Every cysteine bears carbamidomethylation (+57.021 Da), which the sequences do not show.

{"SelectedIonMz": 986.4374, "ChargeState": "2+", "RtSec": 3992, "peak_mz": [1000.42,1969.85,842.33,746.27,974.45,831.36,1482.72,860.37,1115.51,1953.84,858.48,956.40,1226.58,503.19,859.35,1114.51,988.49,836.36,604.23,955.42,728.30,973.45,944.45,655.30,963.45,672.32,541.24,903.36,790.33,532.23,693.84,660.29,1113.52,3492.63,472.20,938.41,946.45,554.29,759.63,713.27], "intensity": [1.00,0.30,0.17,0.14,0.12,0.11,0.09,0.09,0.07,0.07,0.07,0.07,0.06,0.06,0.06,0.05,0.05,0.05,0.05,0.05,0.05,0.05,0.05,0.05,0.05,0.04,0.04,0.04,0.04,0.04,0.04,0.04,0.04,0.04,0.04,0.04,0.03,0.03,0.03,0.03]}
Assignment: NWSDENLLPNENNCPR
Confidence in the match: good, 90%
Monoisotopic mass: 1970.8541 Da | Share of listed intensity explained: 52% | Bonds covered: 7 of 15 | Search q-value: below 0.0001 | Source protein: Probable acid phosphatase SPBC4.06 (SPBC4.06, Q9USS6) | Organism: Schizosaccharomyces pombe | Precursor neutral mass: 1970.860 Da | Order not shown by the fragments: N1-W2, S3-D4, E5-N6, N10-E11, N12-R16
Interpreted peaks:
* 472.20 = int. DENL
* 503.19 = b4
* 660.29 = y5
* 746.27 = b6
* 831.36 = a7
* 836.36 = y14^2
* 842.33 = b7-NH3
* 859.35 = b7
* 903.36 = y7
* 955.42 = b8-NH3
* 1000.42 = y8
* 1113.52 = y9
* 1226.58 = y10

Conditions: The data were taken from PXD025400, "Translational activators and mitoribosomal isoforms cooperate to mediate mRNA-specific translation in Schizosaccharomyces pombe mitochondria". Organism of origin: Schizosaccharomyces pombe 927. Conditions of this sample: material: mitochondria; extract: anti-cMyc immunoprecipitate. Protein digestion was performed with trypsin. Tandem mass spectra were obtained on timsTOF Pro.